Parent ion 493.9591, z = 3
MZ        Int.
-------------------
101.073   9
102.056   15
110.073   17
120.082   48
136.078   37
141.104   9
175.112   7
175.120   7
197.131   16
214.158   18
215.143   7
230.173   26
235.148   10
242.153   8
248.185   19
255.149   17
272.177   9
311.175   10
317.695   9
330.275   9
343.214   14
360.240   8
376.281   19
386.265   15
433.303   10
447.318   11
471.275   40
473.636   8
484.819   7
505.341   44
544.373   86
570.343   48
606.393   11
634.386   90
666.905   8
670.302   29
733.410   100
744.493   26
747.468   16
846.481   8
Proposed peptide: FK(+229.16)EIYVQAPR (90%)
Modified residues: a TMT 6/10/11-plex tag on K2 | Elemental formula: C67[13C]4H111N16[15N]O17 | Monoisotopic mass: 1478.8448 Da | Precursor error: +7.2 ppm | Share of listed intensity explained: 60% | Bond coverage: 9 of 9 | Taxon: Mus musculus | Order not shown by the fragments: none
Matched peaks: 733.410 (y6); 634.386 (b3); 570.343 (y5); 120.082 (Imm-F); 505.341 (b2); 471.275 (y4); 136.078 (Imm-Y); 230.173 (whole tag); 255.149 (y2-17); 747.468 (b4); 102.056 (Imm-E); 343.214 (y3); 606.393 (a3); 272.177 (y2); 101.073 (Imm-Q); 317.695 (b3^2+); 666.905 (y9^2+); 175.120 (y1)

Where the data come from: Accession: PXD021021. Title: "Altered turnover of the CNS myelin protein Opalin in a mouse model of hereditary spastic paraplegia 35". The sample was prepared from Mus musculus. Myelin purified from brain by sucrose gradient; acetone precipitation, DTT reduction, acrylamide alkylation, trypsin digestion, TMTsixplex labelling, OFFGEL fractionation (12 fractions), StageTip desalting; Easy-nLC C18 60 min gradient, Orbitrap Velos HCD top10. Conditions of this sample: material: brain myelin; mixed conditions: wild type and FA2H knockout at 6, 13 and 17 months. The sample was digested using trypsin. The peptides were measured on LTQ Orbitrap Velos. Charge deconvolution was applied to those fragments whose charge was readable.